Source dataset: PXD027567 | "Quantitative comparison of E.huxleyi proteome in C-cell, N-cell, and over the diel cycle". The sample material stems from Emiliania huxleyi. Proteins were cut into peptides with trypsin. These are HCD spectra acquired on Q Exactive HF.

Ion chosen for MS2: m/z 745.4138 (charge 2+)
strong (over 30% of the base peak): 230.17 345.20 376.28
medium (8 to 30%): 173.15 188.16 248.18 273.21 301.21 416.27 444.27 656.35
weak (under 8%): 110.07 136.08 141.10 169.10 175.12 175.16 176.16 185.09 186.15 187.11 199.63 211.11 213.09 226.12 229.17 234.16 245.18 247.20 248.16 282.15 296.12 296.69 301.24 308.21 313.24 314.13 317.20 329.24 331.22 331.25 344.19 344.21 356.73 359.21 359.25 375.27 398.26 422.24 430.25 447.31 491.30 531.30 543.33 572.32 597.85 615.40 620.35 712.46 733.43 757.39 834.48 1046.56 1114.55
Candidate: (tmt)-DVPDTLEDK(tmt)
Match probability: 99%
Modified residues: a TMT 6/10/11-plex tag on the N-terminus and a TMT 6/10/11-plex tag on K9 | Molecular formula: C59[13C]8H110N12[15N]2O23 | Mass error: +3.6 ppm | Observed mass: 1488.813 Da | Order not fixed by the main ion series: P3-D4
Explained peaks: {"185.09": "int(PD-28)", "213.09": "int(PD)", "230.17": "whole tag", "296.12": "int(PDT-18)", "314.13": "int(PDT)", "317.20": "a1", "345.20": "b1", "359.25": "y1-17", "376.28": "y1", "416.27": "a2", "444.27": "b2", "491.30": "y2", "620.35": "y3", "656.35": "b4", "733.43": "y4", "757.39": "b5", "834.48": "y5", "1046.56": "y7", "1114.55": "b8"}